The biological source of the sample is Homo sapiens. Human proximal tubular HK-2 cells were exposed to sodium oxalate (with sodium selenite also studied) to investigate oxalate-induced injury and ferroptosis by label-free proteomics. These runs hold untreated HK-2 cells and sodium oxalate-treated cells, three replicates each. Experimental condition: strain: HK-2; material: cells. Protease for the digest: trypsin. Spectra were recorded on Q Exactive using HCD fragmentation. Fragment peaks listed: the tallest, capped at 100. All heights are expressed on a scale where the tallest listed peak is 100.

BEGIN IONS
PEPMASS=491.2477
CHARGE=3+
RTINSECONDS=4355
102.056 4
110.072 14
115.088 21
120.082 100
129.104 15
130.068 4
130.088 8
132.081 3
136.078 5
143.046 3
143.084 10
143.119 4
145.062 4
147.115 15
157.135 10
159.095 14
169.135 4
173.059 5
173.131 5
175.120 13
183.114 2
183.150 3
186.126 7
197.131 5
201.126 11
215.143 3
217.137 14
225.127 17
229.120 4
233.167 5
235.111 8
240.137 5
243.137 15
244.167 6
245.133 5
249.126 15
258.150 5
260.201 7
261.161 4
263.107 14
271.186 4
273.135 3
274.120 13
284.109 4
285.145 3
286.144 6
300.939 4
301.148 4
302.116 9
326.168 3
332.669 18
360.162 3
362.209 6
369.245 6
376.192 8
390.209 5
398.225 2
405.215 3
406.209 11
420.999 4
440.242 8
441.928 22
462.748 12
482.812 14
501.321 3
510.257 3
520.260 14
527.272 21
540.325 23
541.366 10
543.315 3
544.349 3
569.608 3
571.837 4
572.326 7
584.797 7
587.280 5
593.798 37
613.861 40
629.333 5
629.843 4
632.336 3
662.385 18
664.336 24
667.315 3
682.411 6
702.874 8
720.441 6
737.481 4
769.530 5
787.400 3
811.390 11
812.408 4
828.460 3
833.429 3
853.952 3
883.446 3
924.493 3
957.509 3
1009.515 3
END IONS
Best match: DGIFDLFHSGHAR, 99%
Modified residues: none
Precursor mass error: +14.2 ppm
Bond coverage: 9 of 12
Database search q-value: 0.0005
Observed mass: 1470.721 Da
Stretches of unproven order: D1-G2, G10-A12
Fragment matches:
* 110.072 = imm. H
* 120.082 = imm. F
* 145.062 = a2
* 173.059 = b2
* 175.120 = y1
* 258.150 = a3
* 286.144 = b3
* 332.669 = y6^2
* 376.192 = int IFD
* 398.225 = int LFH
* 406.209 = y7^2
* 440.242 = y4
* 462.748 = y8^2
* 510.257 = y5-17
* 520.260 = y9^2
* 527.272 = y5
* 584.797 = y10-18^2
* 593.798 = y10^2
* 664.336 = y6
* 811.390 = y7
* 924.493 = y8